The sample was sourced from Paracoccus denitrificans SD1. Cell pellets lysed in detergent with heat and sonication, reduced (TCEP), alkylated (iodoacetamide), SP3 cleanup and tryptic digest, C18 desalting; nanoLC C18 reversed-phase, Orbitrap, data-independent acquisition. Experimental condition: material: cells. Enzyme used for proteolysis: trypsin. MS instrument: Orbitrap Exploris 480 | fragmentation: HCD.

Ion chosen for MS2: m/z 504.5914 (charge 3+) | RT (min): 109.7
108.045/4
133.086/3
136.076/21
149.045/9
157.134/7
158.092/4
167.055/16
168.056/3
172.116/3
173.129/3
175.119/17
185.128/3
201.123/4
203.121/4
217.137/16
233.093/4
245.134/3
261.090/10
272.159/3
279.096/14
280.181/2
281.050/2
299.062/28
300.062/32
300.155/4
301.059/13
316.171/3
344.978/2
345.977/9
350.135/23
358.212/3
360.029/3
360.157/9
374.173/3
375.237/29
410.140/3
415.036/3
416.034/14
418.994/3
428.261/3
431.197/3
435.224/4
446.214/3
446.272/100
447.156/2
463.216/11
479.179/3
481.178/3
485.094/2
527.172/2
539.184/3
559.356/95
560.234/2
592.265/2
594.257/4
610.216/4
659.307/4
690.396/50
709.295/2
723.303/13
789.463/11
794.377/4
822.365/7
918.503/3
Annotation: Y immonium = 136.076, int(AI-CO) = 157.134, y1-NH3 = 158.092, int(SL-CO) = 173.129, y1 = 175.119, int(AI) = 185.128, int(SL) = 201.123, int(IM-CO) = 217.137, int(IM) = 245.134, b2-H2O = 261.090, int(LAS) = 272.159, b2 = 279.096, y5(2+) = 280.181, int(DAI) = 300.155, int(AIM) = 316.171, b3 = 350.135, y3-NH3 = 358.212, int(MEV) = 360.157, int(IME) = 374.173, y3 = 375.237, y4-H2O = 428.261, int(DAIM) = 431.197, a4 = 435.224, y4 = 446.272, b4 = 463.216, y5 = 559.356, b5 = 594.257, y6 = 690.396, b6 = 723.303, y7 = 789.463, a7 = 794.377, b7 = 822.365, y8 = 918.503
Proposed sequence: YDAIMEVMLASLR, 0.99
Elemental formula: C66H110N16O20S2
Theoretical neutral mass: 1510.7524 Da
Cleavages seen: 10 of 12
Species: Paracoccus denitrificans
Precursor neutral mass: 1510.752 Da